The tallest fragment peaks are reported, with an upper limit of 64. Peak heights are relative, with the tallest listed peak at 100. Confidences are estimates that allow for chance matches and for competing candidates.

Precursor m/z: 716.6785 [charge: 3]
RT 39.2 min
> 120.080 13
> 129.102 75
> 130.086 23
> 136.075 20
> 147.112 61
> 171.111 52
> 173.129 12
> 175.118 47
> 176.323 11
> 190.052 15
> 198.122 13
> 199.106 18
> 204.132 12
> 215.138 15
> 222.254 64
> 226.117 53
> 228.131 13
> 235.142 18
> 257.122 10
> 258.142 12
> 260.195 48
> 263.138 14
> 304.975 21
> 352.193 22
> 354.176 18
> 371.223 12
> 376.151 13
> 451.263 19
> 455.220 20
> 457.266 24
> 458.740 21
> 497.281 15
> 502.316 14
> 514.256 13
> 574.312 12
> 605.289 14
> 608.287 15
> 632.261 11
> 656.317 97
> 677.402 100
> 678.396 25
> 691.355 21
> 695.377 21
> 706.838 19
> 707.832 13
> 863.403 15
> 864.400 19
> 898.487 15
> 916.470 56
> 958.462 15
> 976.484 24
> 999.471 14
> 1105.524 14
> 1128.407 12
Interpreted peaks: 129.102 [y1-H2O], 147.112 [y1], 916.470 [y9], 260.195 [y2], 457.266 [y5-H2O], 130.086 [y1-NH3], 352.193 [b3], 695.377 [b6], 691.355 [y7], 458.740 [y9++], 451.263 [b4], 215.138 [b2], 376.151 [internal LM[Oxidation]D]
Interpretation: LTHVMLM[Oxidation]DSSTPQSEGGTIK (more likely than not, 80%); alternatively LTHVM[Oxidation]LMDSSTPQSEGGTIK (less likely, 10%)
Same sequence; the site is what is uncertain.
Organism: Mus musculus

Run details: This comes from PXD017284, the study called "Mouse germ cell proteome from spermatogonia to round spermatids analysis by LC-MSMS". The biological source of the sample is Mus musculus. Sample details: material: male germ cells; fraction: fraction 2. The protease used was trypsin. MS/MS on Q Exactive HF, fragmentation by HCD.